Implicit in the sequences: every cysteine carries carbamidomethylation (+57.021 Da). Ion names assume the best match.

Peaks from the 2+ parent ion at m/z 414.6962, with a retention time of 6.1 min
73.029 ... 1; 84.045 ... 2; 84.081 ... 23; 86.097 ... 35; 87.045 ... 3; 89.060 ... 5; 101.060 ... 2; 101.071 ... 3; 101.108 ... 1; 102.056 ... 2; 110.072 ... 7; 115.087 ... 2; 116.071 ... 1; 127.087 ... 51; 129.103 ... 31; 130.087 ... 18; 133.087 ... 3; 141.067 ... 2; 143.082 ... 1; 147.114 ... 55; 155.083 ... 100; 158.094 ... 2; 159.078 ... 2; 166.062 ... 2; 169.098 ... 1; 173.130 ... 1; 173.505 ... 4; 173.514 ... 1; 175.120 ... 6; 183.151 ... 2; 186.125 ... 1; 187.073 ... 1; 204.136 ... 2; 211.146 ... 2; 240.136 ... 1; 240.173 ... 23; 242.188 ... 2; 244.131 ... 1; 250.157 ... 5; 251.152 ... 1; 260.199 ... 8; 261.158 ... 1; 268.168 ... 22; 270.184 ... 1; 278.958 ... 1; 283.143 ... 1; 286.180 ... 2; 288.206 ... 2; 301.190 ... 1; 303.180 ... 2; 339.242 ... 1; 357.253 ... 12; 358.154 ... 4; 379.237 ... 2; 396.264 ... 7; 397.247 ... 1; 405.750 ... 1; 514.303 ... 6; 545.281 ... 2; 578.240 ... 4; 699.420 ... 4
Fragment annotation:
m/z 175.120: y1 +R
m/z 303.180: y3 +GA
m/z 578.240: y5 +CD
m/z 358.154: y6++ +H
m/z 251.152: b2 +LH
m/z 158.094: y1-NH3
m/z 86.097: immonium L/I
m/z 110.072: immonium H
Interpretation: LHCDGAR (confidence 85%)
Modified residues: only the fixed ones | Theoretical neutral mass: 827.3708 Da | Precursor mass error: +8.5 ppm | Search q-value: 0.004 | Residues whose order the peaks leave open: C3-D4, G5-A6

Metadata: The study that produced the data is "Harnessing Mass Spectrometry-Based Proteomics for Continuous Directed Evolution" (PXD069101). Organism of origin: Saccharomyces cerevisiae. Sample conditions: method: nano C18 LC, Orbitrap Fusion DDA, label-free. For digestion, trypsin was used. Fragmentation was done with HCD.